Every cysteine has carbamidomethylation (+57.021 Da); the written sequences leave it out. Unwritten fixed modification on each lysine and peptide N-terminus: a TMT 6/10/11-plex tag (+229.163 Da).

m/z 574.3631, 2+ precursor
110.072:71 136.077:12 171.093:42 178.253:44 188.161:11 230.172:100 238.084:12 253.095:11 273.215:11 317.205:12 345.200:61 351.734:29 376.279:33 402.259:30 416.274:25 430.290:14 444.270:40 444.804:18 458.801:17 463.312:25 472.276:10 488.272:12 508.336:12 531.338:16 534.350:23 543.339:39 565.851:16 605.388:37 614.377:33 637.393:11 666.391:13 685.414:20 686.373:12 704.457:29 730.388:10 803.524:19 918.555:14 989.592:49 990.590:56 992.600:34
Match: DVVAASK (very high)
Chemical formula: C45[13C]8H92N10[15N]2O15 | Calculated mass: 1146.7014 Da | Precursor error: +8.9 ppm | Cleavages seen: 6 of 6 | Protein match: Molybdenum ABC transporter, periplasmic molybdate-binding protein (Dhaf_2226, B8FSP8) | Location: 110-116 | Neutral mass: 1146.712 Da
Annotation: 230.172 whole tag; 317.205 a1; 345.200 b1; 376.279 y1; 416.274 a2; 444.270 b2; 463.312 y2; 534.350 y3; 543.339 b3; 565.851 p-NH3²⁺; 605.388 y4; 614.377 b4; 685.414 b5; 704.457 y5; 803.524 y6

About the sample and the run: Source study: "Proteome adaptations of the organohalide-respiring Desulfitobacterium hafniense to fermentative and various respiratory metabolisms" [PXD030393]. In terms of species, the sample is from Desulfitobacterium hafniense DCB-2. Recorded for this sample: strain: DCB-2; material: cells; extract: OFF-Gel peptide fraction; fraction: 04. The proteins underwent trypsin digestion. Fragmentation was carried out by HCD, with Orbitrap Fusion Lumos as the instrument.